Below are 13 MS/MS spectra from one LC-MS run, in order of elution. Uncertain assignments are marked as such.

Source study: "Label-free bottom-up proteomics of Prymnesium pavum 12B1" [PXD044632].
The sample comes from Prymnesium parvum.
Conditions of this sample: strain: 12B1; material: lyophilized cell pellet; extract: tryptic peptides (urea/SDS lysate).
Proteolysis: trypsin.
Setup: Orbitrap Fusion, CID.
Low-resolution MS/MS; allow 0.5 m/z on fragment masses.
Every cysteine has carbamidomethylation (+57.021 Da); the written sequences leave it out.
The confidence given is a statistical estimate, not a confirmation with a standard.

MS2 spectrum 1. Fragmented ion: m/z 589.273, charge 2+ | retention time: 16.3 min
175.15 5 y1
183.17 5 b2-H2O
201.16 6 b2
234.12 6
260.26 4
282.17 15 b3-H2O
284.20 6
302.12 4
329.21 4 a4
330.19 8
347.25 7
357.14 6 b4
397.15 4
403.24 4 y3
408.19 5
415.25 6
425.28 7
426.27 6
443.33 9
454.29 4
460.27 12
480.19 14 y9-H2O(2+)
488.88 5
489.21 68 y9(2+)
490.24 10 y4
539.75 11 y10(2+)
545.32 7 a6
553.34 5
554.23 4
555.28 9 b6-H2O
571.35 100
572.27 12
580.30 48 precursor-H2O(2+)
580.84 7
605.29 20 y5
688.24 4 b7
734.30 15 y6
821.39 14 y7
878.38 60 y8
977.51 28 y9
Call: VTVGSEDSNNR
Conf.: very strong, 99%
Also possible: -
Theoretical neutral mass: 1176.5371 Da; Species: Prymnesium parvum; Order not shown by the fragments: none

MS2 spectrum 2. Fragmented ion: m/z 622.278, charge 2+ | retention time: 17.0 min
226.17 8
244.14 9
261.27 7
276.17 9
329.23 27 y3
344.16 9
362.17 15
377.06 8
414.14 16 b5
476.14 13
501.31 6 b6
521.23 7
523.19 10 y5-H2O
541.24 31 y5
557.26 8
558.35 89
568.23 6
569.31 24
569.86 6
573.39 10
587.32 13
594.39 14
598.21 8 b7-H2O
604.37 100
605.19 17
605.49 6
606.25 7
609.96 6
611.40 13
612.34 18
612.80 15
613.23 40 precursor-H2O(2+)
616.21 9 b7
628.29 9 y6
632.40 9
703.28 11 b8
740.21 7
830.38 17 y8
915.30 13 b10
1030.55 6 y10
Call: AAAEASDSPDPGR
Conf.: very strong, 99%
Also possible: -
Theoretical neutral mass: 1242.5477 Da; Species: Prymnesium parvum; Order not shown by the fragments: E4-A5, P9-D10, P11-R13

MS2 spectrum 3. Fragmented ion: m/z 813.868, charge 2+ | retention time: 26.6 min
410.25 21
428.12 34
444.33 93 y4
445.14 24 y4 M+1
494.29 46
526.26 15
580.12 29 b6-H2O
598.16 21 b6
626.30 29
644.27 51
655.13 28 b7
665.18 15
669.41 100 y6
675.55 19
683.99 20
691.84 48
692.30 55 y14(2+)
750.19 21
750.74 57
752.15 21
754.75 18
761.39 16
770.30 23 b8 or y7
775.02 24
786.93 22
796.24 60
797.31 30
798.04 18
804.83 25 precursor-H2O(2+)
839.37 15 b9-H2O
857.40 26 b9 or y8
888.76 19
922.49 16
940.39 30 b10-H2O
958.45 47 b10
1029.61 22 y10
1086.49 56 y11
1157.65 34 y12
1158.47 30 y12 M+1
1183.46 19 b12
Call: EDPQAGGDSTPQPTAR
Conf.: very strong, 99%
Also possible: -
Theoretical neutral mass: 1625.7281 Da; Species: Prymnesium parvum; Order not shown by the fragments: E1-D2, P3-Q4, D8-T10, P11-Q12, P13-R16

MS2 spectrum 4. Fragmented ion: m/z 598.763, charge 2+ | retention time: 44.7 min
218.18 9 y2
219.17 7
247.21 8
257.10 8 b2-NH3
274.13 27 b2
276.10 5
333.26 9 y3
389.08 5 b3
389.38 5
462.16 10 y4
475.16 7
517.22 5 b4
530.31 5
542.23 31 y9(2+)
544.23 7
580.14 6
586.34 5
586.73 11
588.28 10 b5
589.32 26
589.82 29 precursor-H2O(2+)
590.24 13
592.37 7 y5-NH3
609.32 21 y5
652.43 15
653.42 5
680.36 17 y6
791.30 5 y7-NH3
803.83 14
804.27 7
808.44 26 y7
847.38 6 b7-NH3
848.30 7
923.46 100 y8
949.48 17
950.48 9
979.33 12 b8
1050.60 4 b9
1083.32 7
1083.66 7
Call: ICDQAFEDAK
Conf.: very strong, 99%
Also possible: -
Theoretical neutral mass: 1195.5179 Da; Species: Prymnesium parvum; Order not shown by the fragments: none

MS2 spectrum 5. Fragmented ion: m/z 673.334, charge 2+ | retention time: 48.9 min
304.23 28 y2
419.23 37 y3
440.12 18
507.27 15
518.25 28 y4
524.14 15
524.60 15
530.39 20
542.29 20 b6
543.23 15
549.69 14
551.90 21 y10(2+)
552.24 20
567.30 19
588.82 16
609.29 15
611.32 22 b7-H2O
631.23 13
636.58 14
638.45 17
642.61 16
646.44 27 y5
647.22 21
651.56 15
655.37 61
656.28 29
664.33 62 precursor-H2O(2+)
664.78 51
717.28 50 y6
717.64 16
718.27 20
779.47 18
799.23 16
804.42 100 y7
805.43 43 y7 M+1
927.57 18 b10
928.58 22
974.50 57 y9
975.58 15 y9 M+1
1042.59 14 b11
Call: GSVQGLSAQVDER
Conf.: very strong, 99%
Also possible: -
Theoretical neutral mass: 1344.6634 Da; Species: Prymnesium parvum; Order not shown by the fragments: G1-V3, G5-L6, E12-R13

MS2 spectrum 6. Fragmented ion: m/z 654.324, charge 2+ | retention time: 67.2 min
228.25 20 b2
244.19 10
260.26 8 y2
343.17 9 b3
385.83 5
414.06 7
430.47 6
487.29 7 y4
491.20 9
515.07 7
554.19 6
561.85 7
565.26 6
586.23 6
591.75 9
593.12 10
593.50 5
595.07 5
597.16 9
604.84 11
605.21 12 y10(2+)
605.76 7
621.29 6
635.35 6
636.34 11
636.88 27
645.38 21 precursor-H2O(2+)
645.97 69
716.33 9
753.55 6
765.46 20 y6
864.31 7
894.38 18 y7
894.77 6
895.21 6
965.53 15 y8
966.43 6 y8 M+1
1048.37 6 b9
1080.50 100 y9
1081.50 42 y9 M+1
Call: VQDAEDYNILK
Conf.: very strong, 99%
Also possible: -
Theoretical neutral mass: 1306.6405 Da; Species: Prymnesium parvum; Order not shown by the fragments: D6-Y7, N8-I9, L10-K11

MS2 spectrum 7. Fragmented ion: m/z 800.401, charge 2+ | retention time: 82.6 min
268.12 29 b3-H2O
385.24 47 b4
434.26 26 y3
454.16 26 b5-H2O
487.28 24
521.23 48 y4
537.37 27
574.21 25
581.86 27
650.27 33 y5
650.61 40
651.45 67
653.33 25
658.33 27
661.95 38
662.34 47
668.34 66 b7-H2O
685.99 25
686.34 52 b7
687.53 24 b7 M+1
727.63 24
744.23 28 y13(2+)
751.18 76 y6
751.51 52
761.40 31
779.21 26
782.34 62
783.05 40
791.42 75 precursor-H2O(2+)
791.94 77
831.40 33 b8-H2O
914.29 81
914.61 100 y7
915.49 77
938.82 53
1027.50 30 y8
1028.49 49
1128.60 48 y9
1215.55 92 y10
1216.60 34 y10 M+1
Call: LTAVSTLYTESMQR
Conf.: very strong, 99%
Also possible: -
Theoretical neutral mass: 1598.7974 Da; Species: Prymnesium parvum; Order not shown by the fragments: T2-V4, M12-R14

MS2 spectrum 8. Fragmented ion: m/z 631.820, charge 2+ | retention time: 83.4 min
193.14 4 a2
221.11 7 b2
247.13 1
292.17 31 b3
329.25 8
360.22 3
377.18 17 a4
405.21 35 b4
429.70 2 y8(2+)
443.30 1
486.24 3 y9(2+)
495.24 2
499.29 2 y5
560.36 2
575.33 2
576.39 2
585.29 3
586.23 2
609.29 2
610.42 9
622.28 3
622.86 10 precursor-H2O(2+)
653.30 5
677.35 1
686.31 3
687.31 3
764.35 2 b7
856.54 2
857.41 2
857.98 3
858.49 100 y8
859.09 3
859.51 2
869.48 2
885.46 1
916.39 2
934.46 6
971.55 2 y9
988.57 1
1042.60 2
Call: GYAIPDFPASPK
Conf.: strong, 90%
Also possible: -
Theoretical neutral mass: 1261.6343 Da; Species: Prymnesium parvum; Order not shown by the fragments: G1-Y2, P5-F7, P8-K12

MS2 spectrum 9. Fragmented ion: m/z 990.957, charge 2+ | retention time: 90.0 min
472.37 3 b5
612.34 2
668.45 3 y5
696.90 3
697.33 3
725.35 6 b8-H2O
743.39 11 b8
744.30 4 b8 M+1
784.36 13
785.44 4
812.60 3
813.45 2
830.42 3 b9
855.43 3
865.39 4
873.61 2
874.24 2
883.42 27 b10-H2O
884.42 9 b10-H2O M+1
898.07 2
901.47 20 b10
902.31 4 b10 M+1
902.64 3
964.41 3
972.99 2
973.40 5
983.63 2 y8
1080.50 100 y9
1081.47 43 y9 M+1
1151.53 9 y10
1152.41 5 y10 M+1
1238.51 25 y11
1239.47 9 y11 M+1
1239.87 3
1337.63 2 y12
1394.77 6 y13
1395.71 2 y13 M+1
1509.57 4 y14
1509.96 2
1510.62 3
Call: TAAEVDGVSAPPSMNFMTR
Conf.: strong, 90%
Also possible: -
Theoretical neutral mass: 1979.9081 Da; Species: Prymnesium parvum; Order not shown by the fragments: T1-V5, P12-M14, N15-R19

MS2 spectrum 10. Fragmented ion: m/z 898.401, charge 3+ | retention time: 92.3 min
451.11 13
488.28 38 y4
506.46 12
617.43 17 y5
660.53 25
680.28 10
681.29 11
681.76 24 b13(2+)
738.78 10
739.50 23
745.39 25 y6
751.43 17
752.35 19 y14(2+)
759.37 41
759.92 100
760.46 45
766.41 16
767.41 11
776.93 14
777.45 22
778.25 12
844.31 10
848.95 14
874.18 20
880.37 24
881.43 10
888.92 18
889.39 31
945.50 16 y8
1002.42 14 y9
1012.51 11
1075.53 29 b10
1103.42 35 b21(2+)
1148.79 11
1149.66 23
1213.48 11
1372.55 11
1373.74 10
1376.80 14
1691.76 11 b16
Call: LFAGEETDLVDATEAEGAEQEPSER
Conf.: strong, 90%
Also possible: -
Theoretical neutral mass: 2692.1988 Da; Species: Prymnesium parvum; Order not shown by the fragments: L1-V10, A12-T13, E14-E16, A18-E19, P22-R25

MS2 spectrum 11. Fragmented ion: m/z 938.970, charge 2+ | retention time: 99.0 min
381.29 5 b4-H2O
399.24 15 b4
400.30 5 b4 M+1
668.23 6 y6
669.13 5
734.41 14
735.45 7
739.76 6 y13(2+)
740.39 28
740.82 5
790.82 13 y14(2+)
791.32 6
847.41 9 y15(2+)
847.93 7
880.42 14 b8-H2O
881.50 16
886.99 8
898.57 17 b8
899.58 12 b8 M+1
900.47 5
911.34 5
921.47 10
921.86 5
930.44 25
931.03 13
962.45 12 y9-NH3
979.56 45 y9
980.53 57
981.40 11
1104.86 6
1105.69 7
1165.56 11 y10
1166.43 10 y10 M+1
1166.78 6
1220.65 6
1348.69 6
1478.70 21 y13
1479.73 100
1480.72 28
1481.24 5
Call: LALTPDTWPVDSATAYR
Conf.: strong, 90%
Also possible: -
Theoretical neutral mass: 1875.9367 Da; Species: Prymnesium parvum; Order not shown by the fragments: L1-A2, P5-T7, P9-D11, S12-R17

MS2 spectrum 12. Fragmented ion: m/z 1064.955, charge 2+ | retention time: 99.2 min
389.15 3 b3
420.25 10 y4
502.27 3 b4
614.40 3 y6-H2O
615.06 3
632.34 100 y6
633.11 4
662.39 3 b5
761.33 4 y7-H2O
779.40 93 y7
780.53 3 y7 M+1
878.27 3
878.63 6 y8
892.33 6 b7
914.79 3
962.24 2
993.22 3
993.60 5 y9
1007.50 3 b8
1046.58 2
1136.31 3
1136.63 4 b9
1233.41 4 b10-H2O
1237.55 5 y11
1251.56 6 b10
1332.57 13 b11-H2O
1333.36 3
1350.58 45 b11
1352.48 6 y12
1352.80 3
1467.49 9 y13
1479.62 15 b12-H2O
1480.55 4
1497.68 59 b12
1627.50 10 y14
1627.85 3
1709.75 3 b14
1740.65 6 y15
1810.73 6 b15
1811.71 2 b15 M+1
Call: FLQLCDDDEDVFPDTSGR
Conf.: very strong, 99%
Also possible: -
Theoretical neutral mass: 2127.9055 Da; Species: Prymnesium parvum; Order not shown by the fragments: F1-Q3, P13-D14, S16-R18

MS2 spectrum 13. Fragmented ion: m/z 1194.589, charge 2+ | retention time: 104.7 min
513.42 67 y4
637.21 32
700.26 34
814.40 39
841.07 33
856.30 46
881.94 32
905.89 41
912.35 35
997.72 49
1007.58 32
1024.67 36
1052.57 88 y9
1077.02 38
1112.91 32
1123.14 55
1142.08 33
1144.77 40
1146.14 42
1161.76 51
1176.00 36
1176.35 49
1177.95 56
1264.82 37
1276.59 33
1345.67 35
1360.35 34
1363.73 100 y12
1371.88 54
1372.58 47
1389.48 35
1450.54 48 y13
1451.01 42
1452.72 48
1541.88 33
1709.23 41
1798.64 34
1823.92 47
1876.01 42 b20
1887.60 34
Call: AASFASSSGTASPTISFGFTPLQR
Conf.: weak, 60%
Also possible: -